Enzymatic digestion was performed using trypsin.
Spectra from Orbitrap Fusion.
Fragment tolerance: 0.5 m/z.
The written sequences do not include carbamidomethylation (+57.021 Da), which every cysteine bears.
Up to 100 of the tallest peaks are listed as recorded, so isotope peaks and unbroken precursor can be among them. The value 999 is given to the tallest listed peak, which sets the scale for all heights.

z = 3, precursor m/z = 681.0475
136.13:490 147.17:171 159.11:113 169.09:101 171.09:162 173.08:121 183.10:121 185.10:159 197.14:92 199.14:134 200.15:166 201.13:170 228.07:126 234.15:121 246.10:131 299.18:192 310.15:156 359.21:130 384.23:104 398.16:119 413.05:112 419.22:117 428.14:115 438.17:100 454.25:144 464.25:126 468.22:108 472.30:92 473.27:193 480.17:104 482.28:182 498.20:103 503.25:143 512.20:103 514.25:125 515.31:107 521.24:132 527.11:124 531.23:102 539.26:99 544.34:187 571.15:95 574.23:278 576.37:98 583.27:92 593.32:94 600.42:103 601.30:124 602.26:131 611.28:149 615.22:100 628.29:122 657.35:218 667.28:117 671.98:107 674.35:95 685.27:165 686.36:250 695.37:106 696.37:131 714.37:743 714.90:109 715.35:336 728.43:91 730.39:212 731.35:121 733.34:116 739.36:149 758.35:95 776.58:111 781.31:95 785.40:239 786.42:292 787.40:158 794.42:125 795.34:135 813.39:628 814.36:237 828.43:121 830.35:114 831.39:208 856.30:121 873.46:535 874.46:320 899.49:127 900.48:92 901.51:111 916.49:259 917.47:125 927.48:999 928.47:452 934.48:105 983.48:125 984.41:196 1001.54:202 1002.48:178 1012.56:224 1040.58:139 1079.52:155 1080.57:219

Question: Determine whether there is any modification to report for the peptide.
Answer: None.

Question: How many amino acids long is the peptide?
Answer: Its length is 18 residues.

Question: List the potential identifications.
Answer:
* VREESLVNIQSELANIVK: secure

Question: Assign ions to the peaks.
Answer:
147.17 → y1
246.10 → y2
359.21 → y3
464.25 → b8²⁺
473.27 → y4
514.25 → b4
544.34 → y5
583.27 → b5-H2O
601.30 → b5
628.29 → b11²⁺
657.35 → y6
696.37 → b6-H2O
714.37 → b6
785.40 → a7 or b14²⁺
786.42 → y7
787.40 → y7 iso1
813.39 → b7
814.36 → b7 iso1
873.46 → y8
874.46 → y8 iso1
927.48 → b8
928.47 → b8 iso1
1001.54 → y9
1040.58 → b9

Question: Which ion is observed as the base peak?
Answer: You are looking at b8 at m/z 927.48, which corresponds to the first 8 residues (VREESLVN), charge 1+.